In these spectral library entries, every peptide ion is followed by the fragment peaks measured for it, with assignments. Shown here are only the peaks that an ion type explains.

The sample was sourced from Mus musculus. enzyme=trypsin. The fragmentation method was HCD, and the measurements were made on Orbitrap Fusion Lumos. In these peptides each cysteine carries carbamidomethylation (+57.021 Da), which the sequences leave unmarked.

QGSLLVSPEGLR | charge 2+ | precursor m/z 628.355
175.118 9 y1
186.086 12 b2
255.109 11 b3-18
273.119 13 b3
345.223 9 y3
368.192 12 b4-18
369.176 25 b4-17
386.203 6 b4
481.276 9 b5-18
482.264 14 b5-17
571.320 26 y5
580.343 7 b6-18
619.349 62 p-18(2+)
641.315 8 y6-17
658.352 98 y6
757.420 100 y7
870.506 51 y8
983.583 19 y9
1070.623 16 y10
Match confidence: 99%

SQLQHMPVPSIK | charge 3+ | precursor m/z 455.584
129.102 19 y1-18
130.086 19 y1-17
147.112 24 y1
169.133 9 int PV-28
185.092 12 int PS
197.128 9 int PV
216.098 31 b2
260.197 19 y2
269.107 15 int HM
280.165 13 int PSI-18
298.176 7 int PSI
347.228 12 y3
379.209 25 int LQH
426.270 11 y4-18
444.282 100 y4
594.299 13 b5
640.403 68 y6
771.444 17 y7
908.505 11 y8
Match confidence: 99%

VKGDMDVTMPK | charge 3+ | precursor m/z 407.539
129.102 64 y1-18
130.086 19 y1-17
147.112 62 y1
226.155 20 y2-18
228.171 6 b2
244.166 100 y2
301.151 5 int KGD
375.208 12 y3
400.221 10 b4
419.125 6 int GDMD
458.240 5 y4-18
476.257 27 y4
575.326 7 y5
646.293 28 b6
Match confidence: 99%

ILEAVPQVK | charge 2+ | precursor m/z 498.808
129.101 26 y1-18
147.112 6 y1
199.180 67 a2
215.138 8 int LE-28
226.118 22 int PQ
227.175 23 b2
243.133 7 int LE
246.180 6 y2
314.172 5 int LEA
325.186 17 int VPQ
356.220 6 b3
453.281 5 y4-18
471.292 100 y4
570.360 10 y5
641.397 23 y6
752.430 9 y7-18
770.441 63 y7
883.525 14 y8
Match confidence: 99%